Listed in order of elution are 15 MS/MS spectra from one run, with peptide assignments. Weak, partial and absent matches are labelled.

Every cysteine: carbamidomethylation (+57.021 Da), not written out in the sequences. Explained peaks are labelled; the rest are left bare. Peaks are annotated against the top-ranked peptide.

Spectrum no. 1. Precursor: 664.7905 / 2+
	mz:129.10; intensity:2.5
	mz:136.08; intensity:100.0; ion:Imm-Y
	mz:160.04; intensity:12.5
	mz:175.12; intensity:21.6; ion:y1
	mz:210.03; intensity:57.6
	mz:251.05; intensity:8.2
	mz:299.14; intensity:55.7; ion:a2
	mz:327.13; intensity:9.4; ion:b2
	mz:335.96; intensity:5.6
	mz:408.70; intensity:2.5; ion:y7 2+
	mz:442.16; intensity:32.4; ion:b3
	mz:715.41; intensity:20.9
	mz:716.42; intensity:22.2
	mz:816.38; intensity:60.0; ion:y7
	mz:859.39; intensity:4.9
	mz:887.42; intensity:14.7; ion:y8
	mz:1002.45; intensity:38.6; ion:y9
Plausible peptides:
- YYDAPTNDVN(+0.98)R - 0.50
- YYDAPTN(+0.98)DVNR - 0.35
Too few site-determining ions to place the modification firmly.
Protein's organism: Pseudomonas putida

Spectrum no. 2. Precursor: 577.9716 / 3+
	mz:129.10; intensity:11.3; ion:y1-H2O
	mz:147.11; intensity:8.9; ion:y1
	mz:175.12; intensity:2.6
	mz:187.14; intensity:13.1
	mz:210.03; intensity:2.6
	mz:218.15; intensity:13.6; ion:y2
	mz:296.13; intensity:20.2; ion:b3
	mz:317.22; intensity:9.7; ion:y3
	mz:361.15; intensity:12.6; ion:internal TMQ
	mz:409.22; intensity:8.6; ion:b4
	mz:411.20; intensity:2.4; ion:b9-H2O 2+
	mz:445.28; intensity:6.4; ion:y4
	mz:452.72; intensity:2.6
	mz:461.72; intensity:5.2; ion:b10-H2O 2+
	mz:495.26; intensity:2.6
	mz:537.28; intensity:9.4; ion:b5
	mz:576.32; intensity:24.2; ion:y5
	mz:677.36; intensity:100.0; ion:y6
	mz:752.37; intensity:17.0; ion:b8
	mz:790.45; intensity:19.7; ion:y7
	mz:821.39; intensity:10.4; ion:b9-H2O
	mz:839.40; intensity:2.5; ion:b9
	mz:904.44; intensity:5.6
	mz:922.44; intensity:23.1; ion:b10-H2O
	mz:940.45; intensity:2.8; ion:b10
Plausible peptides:
- TGHIQTGGSTITMQVAK isolated at M+2 - 0.99
Protein's organism: Pseudomonas putida; Residues the ladder does not order: T1-H3, T6-G8

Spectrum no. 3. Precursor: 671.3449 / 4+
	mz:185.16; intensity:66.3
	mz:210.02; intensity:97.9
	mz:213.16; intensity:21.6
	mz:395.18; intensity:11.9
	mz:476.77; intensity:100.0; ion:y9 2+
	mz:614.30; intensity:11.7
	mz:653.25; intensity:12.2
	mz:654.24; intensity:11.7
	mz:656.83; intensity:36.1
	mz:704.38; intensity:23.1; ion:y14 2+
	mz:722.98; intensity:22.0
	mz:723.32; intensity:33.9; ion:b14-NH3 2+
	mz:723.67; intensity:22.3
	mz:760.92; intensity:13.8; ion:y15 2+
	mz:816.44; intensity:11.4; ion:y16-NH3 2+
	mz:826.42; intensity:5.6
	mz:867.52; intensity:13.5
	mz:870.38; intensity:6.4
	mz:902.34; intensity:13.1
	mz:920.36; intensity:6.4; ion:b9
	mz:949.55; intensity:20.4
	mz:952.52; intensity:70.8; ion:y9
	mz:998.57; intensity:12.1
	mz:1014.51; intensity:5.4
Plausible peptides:
- TGHSYSAESIQLSTGPIHEGANIALK isolated at M+1 - 0.60

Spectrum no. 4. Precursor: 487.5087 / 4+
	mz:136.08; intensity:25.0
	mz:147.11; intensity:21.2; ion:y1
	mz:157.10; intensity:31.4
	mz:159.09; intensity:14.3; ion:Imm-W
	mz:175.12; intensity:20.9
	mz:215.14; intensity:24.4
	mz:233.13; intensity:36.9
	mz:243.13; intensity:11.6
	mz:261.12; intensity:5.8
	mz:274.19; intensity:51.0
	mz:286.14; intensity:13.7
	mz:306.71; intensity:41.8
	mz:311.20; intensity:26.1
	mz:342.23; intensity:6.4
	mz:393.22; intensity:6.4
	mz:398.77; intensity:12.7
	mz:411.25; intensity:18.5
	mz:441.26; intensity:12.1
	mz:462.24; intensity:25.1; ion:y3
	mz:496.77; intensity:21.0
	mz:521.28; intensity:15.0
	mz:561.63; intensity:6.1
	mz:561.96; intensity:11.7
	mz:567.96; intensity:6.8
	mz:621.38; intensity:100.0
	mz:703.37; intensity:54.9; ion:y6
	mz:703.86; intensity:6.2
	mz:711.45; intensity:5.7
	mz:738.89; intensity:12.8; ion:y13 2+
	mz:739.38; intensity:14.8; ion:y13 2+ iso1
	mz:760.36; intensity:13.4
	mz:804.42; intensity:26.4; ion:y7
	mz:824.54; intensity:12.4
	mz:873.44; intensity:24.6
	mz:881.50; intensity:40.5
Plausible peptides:
- AGVELAHDVLHTGLAWEK isolated at M+1 - 0.85
Protein's organism: Pseudomonas putida; Residues the ladder does not order: A1-L5, A6-H11, G13-A15, W16-E17

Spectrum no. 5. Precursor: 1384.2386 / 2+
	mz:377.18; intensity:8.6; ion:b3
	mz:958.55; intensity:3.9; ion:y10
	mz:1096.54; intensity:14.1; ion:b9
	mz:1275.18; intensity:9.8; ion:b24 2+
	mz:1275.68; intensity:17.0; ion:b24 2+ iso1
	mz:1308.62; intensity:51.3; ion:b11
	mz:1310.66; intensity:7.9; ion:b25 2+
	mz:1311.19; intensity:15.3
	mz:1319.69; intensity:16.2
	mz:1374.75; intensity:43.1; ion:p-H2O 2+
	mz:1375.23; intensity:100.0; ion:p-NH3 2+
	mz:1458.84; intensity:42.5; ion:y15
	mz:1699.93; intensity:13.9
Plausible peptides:
- NVYLGEYTRPDGTKLTGPSLSSLVAK isolated at M+1 - 0.60

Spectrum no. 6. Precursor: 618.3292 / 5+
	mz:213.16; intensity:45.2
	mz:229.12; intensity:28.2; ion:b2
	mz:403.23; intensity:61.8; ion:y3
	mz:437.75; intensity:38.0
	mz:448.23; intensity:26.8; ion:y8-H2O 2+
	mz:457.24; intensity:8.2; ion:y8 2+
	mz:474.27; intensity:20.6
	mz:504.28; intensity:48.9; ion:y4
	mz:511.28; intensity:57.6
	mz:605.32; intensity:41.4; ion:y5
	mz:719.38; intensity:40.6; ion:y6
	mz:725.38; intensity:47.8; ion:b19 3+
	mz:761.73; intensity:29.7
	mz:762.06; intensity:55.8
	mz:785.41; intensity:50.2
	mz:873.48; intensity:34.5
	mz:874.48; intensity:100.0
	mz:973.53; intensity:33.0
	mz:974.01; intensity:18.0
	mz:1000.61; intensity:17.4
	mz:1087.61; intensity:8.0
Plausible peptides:
- DITDLADKLLHNPERIEVTPPNTTVER isolated at M+1 - 0.60

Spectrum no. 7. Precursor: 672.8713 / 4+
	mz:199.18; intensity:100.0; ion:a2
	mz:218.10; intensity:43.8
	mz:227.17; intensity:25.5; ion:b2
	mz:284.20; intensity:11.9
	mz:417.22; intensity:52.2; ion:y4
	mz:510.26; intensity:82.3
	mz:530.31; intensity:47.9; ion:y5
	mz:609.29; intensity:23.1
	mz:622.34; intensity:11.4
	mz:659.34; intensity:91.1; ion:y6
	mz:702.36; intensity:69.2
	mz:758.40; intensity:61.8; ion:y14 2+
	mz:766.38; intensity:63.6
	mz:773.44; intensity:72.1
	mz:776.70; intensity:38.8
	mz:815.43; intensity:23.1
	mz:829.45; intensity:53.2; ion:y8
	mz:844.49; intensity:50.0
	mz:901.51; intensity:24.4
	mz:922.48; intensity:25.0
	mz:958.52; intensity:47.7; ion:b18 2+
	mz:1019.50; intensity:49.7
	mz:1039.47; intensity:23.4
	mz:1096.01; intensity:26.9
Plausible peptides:
- LLPESFTGTLITSKEIQGLELNAGR isolated at M+1 - 0.75
- LLPESFTGTLITSKEIEGLELNAGR - 0.15
More than one peptide fits the precursor and some of the fragments.

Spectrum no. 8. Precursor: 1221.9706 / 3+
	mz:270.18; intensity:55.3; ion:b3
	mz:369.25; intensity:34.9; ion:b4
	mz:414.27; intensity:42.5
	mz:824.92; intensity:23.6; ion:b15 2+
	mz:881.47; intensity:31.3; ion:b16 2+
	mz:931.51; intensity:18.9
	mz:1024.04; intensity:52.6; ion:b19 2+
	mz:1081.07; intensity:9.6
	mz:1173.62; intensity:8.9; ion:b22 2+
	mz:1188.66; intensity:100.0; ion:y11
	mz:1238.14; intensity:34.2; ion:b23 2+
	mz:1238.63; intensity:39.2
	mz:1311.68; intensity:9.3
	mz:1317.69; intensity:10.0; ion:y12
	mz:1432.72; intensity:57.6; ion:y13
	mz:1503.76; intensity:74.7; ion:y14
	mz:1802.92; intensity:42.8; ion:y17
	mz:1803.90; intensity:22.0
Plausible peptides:
- AVVVLDENDKVLHSELVGEIADEPNYEAALAVLK isolated at M+1 - 0.50

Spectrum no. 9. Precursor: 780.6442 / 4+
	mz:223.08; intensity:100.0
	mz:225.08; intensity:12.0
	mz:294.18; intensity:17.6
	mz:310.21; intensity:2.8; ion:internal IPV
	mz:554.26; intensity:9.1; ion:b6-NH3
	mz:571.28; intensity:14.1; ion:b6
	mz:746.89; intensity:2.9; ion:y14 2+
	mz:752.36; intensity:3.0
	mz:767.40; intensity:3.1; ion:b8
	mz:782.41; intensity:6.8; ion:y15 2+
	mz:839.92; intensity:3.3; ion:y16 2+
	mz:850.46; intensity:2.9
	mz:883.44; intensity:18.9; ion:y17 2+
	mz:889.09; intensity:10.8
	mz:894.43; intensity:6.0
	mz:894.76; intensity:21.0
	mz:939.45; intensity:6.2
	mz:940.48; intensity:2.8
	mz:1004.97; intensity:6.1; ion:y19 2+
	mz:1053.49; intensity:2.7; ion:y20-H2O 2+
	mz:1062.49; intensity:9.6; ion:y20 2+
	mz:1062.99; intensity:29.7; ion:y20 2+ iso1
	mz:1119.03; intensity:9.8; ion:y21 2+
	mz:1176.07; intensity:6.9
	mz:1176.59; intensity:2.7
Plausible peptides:
- ASNQGIPVILDDQSDAGQAYSDAVDRLLGK isolated at M+3 - 0.90
Protein's organism: Pseudomonas putida; Residues the ladder does not order: A1-I6, P7-V8, D12-Q13, G17-K30

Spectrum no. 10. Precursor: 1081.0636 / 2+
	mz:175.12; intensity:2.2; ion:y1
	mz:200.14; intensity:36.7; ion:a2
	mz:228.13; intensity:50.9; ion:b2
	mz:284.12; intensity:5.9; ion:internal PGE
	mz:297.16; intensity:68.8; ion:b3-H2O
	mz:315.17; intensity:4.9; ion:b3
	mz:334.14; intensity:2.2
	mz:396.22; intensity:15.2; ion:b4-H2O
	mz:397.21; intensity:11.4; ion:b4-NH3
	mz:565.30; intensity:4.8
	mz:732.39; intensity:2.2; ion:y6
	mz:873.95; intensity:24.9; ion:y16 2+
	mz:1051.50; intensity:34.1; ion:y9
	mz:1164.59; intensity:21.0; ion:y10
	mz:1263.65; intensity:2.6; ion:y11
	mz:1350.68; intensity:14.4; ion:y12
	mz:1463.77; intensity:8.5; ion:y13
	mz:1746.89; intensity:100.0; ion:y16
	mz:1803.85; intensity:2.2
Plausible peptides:
- NISVPGELSVIGFDDIELSR isolated at M+1 - 0.99
Protein's organism: Pseudomonas putida; Residues the ladder does not order: N1-I2, P5-E7, G12-D14, D15-S19

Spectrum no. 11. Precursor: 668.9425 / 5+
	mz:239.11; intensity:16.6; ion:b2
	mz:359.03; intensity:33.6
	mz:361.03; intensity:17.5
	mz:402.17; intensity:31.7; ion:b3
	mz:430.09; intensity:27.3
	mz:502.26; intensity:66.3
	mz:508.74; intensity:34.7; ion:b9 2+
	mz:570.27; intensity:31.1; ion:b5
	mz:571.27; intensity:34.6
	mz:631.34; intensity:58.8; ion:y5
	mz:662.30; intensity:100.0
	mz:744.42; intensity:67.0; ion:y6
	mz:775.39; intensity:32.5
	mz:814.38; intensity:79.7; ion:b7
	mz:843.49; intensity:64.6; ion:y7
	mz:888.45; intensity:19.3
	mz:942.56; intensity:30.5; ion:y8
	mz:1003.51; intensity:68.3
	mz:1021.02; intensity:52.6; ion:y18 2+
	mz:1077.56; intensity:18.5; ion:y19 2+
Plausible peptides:
- THYPAPFMAAVLSADMHNTDKVVVLVEEVR isolated at M+1 - 0.90
Protein's organism: Pseudomonas putida; Residues the ladder does not order: T1-H2, P4-A5, P6-F7, M8-A9, A10-V11, S13-V22, V26-R30

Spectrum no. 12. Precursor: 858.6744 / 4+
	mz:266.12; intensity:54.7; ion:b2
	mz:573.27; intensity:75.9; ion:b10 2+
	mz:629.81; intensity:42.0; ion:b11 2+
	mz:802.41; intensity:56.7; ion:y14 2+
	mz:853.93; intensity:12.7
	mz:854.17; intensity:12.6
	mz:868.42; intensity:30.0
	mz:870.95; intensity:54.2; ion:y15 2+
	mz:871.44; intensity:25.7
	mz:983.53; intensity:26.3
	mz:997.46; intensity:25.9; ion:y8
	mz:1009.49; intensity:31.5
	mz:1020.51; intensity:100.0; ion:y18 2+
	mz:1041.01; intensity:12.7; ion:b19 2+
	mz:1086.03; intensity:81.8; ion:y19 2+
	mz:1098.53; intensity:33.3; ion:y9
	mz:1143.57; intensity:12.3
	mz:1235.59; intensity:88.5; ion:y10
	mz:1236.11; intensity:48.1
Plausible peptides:
- HQKVYATMGELMGEIHALAIHTYTAEEWAK isolated at M+3 - 0.90
Protein's organism: Pseudomonas putida; Residues the ladder does not order: H1-Q2, K3-E10, G13-I15, A17-A19, Y23-K30

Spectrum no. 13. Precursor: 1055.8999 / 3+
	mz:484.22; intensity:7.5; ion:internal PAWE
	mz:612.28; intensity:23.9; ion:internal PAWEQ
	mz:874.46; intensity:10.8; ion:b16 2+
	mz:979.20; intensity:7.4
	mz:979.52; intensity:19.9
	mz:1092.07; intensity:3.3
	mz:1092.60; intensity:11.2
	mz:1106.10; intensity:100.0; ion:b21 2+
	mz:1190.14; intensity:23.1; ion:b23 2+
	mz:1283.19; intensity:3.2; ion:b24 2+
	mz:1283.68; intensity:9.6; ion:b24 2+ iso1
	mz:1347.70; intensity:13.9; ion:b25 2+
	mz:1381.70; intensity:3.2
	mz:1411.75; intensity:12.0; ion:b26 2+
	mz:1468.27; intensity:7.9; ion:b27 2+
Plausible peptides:
- DGIRPQAQADLTDLPRPPLGVPAWEQLLP isolated at M+2 - 0.55
- DGIRPQAQADLADLPRPPLSVPAWEQLLP isolated at M+2 - 0.30
More than one peptide fits the precursor and some of the fragments.

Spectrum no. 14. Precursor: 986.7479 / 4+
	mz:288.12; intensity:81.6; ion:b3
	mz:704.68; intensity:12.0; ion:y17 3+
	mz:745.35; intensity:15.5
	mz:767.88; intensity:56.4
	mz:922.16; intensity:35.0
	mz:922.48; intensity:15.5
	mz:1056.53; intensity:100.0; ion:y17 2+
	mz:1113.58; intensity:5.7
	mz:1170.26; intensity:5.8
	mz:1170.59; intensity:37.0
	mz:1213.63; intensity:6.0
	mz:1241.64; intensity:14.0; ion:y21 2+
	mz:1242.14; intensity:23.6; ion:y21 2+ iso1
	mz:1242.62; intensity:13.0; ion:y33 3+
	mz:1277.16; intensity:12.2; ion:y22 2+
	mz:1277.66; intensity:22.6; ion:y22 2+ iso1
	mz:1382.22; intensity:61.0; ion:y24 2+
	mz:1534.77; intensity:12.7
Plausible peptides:
- SEAFPTENFGVPLAGSLIPWIDKELPNGQSREEWK isolated at M+2 - 0.50
- SDAYPTENFGVPLAGSLIPWIDKELPNGQSREEWK - 0.05
More than one peptide fits the precursor and some of the fragments.

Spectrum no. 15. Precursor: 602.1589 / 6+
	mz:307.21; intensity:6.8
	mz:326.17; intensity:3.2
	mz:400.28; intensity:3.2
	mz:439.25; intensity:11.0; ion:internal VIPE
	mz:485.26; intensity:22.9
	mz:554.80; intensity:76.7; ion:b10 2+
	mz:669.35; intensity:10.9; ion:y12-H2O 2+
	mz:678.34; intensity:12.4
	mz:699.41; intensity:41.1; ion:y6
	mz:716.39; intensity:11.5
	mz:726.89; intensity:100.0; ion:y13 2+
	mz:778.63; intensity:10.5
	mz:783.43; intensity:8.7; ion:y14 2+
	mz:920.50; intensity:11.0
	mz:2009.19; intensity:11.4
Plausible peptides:
- HKLAISTLEDLAEGSFQTVIPEIDAIDPAKVER isolated at M+2 - 0.60

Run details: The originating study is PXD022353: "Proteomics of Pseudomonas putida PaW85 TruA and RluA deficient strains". The sample was taken from Pseudomonas putida KT2440. Conditions of this sample: strain: PaW85 (KT2440 isogenic); material: whole cells; genotype: truA deletion; medium: M9 glucose + casamino acids; time: mid-log phase. Protease: trypsin. Recorded on LTQ Orbitrap XL.